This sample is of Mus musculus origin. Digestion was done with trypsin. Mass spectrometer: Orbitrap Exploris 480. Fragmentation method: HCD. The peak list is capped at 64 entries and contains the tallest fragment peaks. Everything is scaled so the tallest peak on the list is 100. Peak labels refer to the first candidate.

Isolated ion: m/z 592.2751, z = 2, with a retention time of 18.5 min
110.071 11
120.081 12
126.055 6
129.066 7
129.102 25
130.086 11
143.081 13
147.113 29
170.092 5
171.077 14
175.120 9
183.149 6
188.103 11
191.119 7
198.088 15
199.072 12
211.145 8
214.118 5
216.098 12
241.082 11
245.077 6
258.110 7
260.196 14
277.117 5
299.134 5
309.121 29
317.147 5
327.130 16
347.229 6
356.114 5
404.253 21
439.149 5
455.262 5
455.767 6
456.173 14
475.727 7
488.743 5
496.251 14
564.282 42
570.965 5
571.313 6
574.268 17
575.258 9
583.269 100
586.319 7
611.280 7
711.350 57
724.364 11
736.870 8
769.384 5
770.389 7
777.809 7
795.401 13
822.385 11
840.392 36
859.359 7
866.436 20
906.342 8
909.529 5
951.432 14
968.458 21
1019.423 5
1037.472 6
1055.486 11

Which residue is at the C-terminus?
K, that is, lysine.

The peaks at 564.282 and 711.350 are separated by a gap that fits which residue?
The match is phenylalanine (F): gap 147.068, residue mass 147.068.

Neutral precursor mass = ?
From (m/z − 1.00728) × 2 we get 1182.536 Da.

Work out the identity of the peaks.
147.113 y1 +K; 260.196 y2 +L; 347.229 y3 +S; 404.253 y4 +G; 564.282 y5 +C[+57.0215]; 711.350 y6 +F; 840.392 y7 +E; 968.458 y8 +Q; 1055.486 y9 +S; 216.098 b2 +QS; 129.102 y1-H2O; 130.086 y1-NH3; 822.385 y7-H2O; 951.432 y8-NH3; 475.727 y8-H2O²⁺; 1037.472 y9-H2O; 198.088 b2-H2O; 199.072 b2-NH3; 327.130 b3-NH3; 456.173 b4-NH3; 906.342 b8-H2O; 1019.423 b9-H2O; 188.103 a2; 583.269 p-H2O²⁺; 258.110 QE internal; 277.117 EF internal; 120.081 Imm-F

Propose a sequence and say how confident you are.
QSQEFC[+57.0215]GSLK (firm)

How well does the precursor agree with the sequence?
The computed m/z is 592.2742; the error is therefore +1.5 ppm.

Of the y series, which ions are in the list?
y1, y2, y3, y4, y5, y6, y7, y8 and y9.